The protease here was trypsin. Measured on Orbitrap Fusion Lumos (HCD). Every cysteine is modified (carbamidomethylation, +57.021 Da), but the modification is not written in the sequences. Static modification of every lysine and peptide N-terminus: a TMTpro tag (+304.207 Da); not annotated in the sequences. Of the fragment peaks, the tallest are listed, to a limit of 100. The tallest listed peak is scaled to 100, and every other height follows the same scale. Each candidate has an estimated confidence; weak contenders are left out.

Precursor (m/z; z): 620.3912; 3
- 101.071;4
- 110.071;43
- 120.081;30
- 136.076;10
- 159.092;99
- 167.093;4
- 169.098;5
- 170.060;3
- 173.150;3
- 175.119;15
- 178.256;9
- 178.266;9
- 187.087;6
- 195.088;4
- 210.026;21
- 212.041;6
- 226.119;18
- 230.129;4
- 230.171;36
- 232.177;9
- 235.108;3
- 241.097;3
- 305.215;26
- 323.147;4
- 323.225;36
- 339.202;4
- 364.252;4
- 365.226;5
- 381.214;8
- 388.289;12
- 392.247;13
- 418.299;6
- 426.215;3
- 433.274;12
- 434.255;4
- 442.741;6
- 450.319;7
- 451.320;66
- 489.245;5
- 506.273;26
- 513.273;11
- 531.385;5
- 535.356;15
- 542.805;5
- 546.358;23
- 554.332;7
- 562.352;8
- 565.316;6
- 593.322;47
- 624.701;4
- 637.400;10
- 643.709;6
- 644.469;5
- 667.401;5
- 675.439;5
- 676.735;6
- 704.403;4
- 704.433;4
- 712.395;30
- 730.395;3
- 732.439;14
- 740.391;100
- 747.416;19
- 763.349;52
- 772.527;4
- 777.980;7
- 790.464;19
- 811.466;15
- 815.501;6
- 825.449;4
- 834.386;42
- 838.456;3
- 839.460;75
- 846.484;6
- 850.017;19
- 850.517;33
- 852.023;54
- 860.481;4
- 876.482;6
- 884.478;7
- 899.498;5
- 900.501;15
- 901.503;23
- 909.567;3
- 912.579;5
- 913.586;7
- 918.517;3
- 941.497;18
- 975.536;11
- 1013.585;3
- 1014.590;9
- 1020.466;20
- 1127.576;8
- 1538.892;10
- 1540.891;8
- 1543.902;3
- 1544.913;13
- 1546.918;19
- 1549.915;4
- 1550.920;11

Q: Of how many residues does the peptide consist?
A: It has 8 residues.

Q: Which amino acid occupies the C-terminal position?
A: Lysine, written K.

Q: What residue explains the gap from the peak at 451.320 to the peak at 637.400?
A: The match is tryptophan (W): gap 186.080, residue mass 186.079.

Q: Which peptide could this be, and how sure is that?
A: SGLLDKWK (very strong, 99%)

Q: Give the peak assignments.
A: {"159.092": "imm W", "451.320": "y1", "305.215": "intact tag", "790.464": "b5", "535.356": "y3^2", "392.247": "b1", "433.274": "y5^3", "637.400": "y2", "562.352": "b3", "675.439": "b4", "364.252": "a1"}